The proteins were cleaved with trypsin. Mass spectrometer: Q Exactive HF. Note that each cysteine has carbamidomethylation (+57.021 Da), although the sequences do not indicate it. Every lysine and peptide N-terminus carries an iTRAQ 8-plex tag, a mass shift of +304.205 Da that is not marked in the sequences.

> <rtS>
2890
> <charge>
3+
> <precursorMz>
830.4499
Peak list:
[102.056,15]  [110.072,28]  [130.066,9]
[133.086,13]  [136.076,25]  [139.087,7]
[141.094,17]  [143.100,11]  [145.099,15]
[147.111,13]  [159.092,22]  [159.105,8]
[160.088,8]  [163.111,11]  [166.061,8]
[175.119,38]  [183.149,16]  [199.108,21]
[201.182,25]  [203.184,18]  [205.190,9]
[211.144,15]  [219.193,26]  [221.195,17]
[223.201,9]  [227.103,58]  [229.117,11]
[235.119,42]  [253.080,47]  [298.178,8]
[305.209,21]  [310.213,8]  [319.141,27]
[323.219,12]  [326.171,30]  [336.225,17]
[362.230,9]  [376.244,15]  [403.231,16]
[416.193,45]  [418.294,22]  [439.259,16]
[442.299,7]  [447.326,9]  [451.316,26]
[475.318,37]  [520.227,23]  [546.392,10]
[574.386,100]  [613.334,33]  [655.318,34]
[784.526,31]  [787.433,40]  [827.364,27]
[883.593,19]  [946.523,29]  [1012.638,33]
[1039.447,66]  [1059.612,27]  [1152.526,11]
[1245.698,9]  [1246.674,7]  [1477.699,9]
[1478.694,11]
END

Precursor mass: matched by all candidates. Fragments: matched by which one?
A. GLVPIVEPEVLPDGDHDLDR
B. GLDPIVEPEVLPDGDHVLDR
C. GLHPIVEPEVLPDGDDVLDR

Selected: A, GLVPIVEPEVLPDGDHDLDR. Matches (b and y ions) = 13 for A, 4 for B and 4 for C.

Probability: 0.99
Peak identities:
175.119  y1
403.231  y3
655.318  y5
827.364  y7
1039.447  y9
520.227  y9++
1152.526  y10
1477.699  y13
475.318  b2
574.386  b3
784.526  b5
883.593  b6
1012.638  b7
447.326  a2
546.392  a3
310.213  internal LVP
326.171  internal VEP
439.259  internal PIVE
102.056  immonium E
110.072  immonium H
1478.694  y13 iso1